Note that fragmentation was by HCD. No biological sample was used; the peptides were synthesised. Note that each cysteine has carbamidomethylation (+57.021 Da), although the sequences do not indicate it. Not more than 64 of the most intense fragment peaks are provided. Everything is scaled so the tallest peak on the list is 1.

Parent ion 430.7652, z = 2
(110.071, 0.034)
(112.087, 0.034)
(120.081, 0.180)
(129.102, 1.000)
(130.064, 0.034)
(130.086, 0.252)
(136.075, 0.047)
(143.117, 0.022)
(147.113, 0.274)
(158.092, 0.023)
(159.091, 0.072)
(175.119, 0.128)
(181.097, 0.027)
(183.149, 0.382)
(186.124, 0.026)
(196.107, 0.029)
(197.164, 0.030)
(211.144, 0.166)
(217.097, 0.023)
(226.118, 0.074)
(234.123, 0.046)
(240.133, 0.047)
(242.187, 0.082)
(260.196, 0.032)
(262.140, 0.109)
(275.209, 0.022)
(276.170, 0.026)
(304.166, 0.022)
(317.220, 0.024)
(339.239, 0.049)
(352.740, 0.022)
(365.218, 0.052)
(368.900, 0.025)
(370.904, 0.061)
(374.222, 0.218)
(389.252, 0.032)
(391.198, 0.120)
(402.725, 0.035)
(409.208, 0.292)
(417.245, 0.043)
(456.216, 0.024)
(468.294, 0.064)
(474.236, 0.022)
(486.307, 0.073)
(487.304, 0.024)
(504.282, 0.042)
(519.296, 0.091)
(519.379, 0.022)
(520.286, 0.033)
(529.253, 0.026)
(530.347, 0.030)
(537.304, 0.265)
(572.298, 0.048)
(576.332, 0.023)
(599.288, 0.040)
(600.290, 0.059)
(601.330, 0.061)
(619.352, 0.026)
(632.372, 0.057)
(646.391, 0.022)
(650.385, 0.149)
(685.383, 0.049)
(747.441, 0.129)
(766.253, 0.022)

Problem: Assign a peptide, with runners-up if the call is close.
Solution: {"LPIKFDK": 0.99}

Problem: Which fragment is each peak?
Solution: y1 147.113, y2 262.140, y3 409.208, y4 537.304, y5 650.385, y6 747.441, y6^2 374.222, b2 211.144, y1-H2O 129.102, y1-NH3 130.086, y3-H2O 391.198, y4-H2O 519.296, y5-H2O 632.372, y6-H2O^2 365.218, a2 183.149, IK internal 242.187, KF internal 276.170, PIK internal 339.239, IKF internal 389.252, PIKF internal 486.307, IKFD internal 504.282, PIKFD internal 601.330, imm F 120.081

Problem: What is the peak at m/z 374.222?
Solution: That's y6^2 at m/z 374.222, in other words the last 6 residues (PIKFDK), charge 2+.

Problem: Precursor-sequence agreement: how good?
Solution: Error -1.0 ppm vs. calculated m/z 430.7656.

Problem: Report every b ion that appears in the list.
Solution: b2.